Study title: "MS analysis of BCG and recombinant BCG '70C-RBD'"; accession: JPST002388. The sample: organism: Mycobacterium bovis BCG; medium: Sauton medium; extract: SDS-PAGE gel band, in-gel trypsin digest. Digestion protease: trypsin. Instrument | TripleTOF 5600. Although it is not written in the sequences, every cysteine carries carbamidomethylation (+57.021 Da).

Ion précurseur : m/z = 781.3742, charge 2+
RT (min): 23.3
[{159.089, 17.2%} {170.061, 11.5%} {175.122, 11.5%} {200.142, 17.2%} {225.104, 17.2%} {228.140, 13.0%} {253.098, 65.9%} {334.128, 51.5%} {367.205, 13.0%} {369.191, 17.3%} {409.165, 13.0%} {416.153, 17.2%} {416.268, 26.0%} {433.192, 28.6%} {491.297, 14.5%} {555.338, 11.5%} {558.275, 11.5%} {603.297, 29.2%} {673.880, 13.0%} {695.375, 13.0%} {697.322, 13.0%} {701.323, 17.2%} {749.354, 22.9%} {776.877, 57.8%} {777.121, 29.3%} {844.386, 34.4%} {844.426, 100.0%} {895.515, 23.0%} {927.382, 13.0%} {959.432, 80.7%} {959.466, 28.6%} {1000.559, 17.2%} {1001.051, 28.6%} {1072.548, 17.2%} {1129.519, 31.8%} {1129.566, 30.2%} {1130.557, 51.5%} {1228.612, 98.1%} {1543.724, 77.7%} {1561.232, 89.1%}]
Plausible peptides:
  WM[Oxidation]VGIDPESDGLAR (firm)
Modified residues: oxidation on M2 | Chemical formula: C67H104N18O23S | Precursor error: +6.1 ppm | Explained intensity: 38% | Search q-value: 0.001 | Residues the ladder does not order: W1-M2, P7-D10, G11-A13
Fragment assignments: 159.09 [a1]; 175.12 [y1]; 334.13 [b2]; 416.27 [y4]; 433.19 [b3]; 603.30 [b5]; 844.43 [y8]; 959.43 [y9]; 1072.55 [y10]; 1129.57 [y11]; 1228.61 [y12]